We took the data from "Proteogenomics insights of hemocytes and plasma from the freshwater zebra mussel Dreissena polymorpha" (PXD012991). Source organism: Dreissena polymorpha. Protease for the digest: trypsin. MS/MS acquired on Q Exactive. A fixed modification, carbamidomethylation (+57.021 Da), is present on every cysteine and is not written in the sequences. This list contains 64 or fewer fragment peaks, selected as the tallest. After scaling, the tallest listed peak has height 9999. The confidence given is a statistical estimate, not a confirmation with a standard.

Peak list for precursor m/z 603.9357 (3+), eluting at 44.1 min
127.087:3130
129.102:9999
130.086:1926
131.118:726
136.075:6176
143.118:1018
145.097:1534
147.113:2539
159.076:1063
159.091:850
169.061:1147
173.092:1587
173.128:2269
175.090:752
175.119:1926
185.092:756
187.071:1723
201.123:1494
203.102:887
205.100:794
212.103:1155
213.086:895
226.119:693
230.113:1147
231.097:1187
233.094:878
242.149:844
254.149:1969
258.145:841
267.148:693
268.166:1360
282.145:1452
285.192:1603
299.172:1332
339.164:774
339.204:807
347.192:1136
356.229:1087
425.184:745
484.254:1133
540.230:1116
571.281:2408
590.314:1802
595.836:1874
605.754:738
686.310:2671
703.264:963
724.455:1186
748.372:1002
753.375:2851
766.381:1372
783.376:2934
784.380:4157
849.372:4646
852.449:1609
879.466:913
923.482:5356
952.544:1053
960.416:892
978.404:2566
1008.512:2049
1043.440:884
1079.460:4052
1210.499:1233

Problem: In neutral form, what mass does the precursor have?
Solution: With 1.00728 as the proton mass, (m/z − 1.00728) × 3 = 1808.785 Da.

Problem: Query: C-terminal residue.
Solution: K = lysine.

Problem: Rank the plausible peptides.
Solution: {"EGLQTAMTEYDSHAEK": 0.99}

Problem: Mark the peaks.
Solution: {"y1": 147.113, "y3": 347.192, "y4": 484.254, "y5": 571.281, "y6": 686.310, "y7": 849.372, "y7^2": 425.184, "y8": 978.404, "y9": 1079.460, "y9^2": 540.230, "y10": 1210.499, "y10^2": 605.754, "b2": 187.071, "y1-18": 129.102, "y1-17": 130.086, "y2-18": 258.145, "y8-18": 960.416, "b2-18": 169.061, "b3-18": 282.145, "a2": 159.076, "internal GLQ": 299.172, "Imm-Y": 136.075}

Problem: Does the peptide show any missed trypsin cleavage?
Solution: No, none.

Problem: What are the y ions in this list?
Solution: y1, y3, y4, y5, y6, y7, y8, y9 and y10.

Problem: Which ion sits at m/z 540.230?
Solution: Peak at m/z 540.230, assigned y9^2: the last 9 residues (TEYDSHAEK), charge 2+.